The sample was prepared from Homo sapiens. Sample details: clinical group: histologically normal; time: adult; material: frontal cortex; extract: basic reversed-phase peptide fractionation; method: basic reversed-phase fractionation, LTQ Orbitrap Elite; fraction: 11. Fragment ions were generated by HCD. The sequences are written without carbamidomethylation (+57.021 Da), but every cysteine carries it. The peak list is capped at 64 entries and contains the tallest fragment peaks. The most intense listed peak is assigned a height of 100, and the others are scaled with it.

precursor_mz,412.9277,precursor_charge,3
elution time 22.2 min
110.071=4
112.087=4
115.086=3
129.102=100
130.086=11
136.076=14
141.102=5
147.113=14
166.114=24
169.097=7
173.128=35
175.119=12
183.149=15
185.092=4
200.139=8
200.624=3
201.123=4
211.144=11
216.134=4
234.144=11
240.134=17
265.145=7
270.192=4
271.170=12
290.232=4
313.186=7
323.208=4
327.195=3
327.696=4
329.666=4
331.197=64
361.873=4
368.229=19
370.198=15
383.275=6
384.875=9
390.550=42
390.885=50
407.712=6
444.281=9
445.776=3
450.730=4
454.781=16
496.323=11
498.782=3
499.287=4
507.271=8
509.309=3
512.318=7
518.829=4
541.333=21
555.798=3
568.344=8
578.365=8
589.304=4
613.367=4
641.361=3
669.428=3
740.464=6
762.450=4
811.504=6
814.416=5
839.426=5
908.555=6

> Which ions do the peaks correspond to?
147.113: y1 +K; 234.144: y2 +S; 331.197: y3 +P; 444.281: y4 +L; 541.333: y5 +P; 271.170: y5++; 669.428: y6 +K; 740.464: y7 +A; 811.504: y8 +A; 908.555: y9 +P; 454.781: y9++; 518.829: y10++ +K; 201.123: b2 +SL; 568.344: b6; 129.102: y1-H2O; 130.086: y1-NH3; 216.134: y2-H2O; 313.186: y3-H2O; 445.776: y9-H2O++; 173.128: a2; 240.134: int(PAA); 368.229: int(KPAA); 578.365: int(PAAKPL)

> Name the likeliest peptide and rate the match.
SLKPAAKPLPSK (confident, 99%)

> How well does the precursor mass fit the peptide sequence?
+0.9 ppm, based on a calculated m/z of 412.9273.

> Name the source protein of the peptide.
Microtubule-associated protein 1B (MAP1B, P46821), residues 544 to 555.

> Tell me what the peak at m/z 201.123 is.
mz=201.123; ion=b2; description=the first 2 residues (SL), charge 1+